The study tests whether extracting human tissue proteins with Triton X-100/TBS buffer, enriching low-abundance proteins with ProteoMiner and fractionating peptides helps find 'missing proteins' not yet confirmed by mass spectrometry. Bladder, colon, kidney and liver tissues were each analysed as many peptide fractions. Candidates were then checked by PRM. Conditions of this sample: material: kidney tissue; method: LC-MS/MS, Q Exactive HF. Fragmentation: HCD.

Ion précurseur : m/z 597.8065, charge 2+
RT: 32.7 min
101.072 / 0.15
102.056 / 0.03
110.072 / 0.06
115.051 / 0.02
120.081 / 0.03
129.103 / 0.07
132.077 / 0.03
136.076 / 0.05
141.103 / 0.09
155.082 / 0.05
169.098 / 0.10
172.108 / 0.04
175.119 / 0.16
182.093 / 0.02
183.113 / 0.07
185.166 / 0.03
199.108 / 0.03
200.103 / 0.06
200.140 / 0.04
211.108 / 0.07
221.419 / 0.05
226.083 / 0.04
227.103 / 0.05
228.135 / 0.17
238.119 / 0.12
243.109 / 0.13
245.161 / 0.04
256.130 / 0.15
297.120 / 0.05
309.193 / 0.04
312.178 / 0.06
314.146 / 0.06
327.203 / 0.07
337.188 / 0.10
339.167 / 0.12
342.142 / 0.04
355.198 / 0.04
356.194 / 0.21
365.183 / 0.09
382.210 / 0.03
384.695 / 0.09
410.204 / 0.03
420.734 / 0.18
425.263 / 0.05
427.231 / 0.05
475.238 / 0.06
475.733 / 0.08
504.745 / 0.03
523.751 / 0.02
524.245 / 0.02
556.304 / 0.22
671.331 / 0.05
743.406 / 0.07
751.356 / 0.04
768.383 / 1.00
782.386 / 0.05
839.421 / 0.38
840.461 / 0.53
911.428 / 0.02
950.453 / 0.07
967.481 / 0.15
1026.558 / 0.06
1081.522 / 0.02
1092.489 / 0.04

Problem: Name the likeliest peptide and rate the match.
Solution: LNQAPDMLHR, secure

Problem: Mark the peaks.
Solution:
101.072	Imm-Q
110.072	Imm-H
141.103	int AP-CO
169.098	int AP
172.108	int QA-CO
175.119	y1+
200.103	int QA
200.140	a2+
211.108	b2-NH3+
228.135	b2+
243.109	int NQ
312.178	y2+
314.146	int NQA
339.167	b3-NH3+
356.194	b3+
384.695	y6++
410.204	b4-NH3+
425.263	y3+
427.231	b4+
475.238	y8-H2O++
475.733	y8-NH3++
556.304	y4+
671.331	y5+
751.356	y6-NH3+
768.383	y6+
839.421	y7+
950.453	y8-NH3+
967.481	y8+
1081.522	y9+